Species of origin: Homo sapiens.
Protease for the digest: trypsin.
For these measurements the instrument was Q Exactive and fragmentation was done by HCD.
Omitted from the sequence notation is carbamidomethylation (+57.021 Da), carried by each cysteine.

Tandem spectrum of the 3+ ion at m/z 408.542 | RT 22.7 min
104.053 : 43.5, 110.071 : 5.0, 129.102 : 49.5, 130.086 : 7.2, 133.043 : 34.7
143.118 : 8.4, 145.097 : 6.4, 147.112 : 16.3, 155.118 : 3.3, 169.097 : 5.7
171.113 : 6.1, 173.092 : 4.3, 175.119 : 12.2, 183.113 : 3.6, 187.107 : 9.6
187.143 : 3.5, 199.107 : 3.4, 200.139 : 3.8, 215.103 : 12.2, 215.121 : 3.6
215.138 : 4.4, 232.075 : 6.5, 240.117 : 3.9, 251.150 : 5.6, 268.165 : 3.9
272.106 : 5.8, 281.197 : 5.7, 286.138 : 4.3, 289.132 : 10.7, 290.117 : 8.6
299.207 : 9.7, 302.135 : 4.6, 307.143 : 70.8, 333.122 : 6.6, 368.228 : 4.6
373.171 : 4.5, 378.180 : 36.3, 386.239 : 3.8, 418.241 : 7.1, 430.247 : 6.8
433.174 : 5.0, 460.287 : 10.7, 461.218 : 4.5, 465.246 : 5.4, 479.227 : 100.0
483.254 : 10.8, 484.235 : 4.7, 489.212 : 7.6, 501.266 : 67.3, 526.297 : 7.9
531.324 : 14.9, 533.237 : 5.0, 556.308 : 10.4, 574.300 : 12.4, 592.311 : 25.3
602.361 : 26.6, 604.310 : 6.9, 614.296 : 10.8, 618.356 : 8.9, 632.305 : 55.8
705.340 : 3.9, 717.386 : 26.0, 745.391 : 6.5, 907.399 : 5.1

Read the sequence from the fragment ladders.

Given a precursor m/z of 408.542 and a charge of 3+, the neutral mass equals 1222.604 Da.

y series, reading in from the C-terminus, initial value water plus a proton (19.018):
y1 147.112: +128.094 = K
y2 307.143: +160.031 = C(+57.02)
y3 378.180: +71.037 = A
y4 479.227: +101.047 = T
y5 592.311: +113.084 = L/I
Delta (MH+ - last y): 631.30 = a stretch that the mass alone does not identify

The b series goes from the N-terminus, and its starting value is a proton (1.007):
b2 200.139: +199.132 = a gap (could be A + K, in either order)
b3 299.207: +99.068 = V
b4 386.239: +87.032 = S
b5 501.266: +115.027 = D
b6 632.305: +131.039 = M
b7 745.391: +113.086 = L/I

Sequence with mass gaps: {199.132}VSDMLTACK. Any L could be I.

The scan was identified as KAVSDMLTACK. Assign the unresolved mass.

KA accounts for the 199.132 gap (calc. 199.132).
Calculated mass 1222.605 Da; observed 1222.604 Da.

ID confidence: confident, 99%
Ions assigned:
mz,ion
479.227,y4
307.143,y2
501.266,b5
632.305,b6
129.102,y1-H2O
104.053,M immonium
378.180,y3
133.043,C(cam) immonium
592.311,y5
147.112,y1
574.300,y5-H2O
483.254,b5-H2O
614.296,b6-H2O
289.132,y2-H2O
299.207,b3
187.107,internal VS
290.117,y2-NH3
143.118,internal AV-CO
130.086,y1-NH3
604.310,a6
333.122,internal TAC
232.075,internal AC
745.391,b7
145.097,internal TA-CO
171.113,internal AV
169.097,internal VS-H2O
281.197,b3-H2O
907.399,y8-H2O
433.174,internal VSDM
484.235,b5-NH3
302.135,internal VSD
368.228,b4-H2O
461.218,y4-H2O
373.171,internal AVSD
215.138,internal LT
173.092,internal TA
240.117,y4++
705.340,y6-H2O
386.239,b4
200.139,b2
183.113,b2-NH3
187.143,internal LT-CO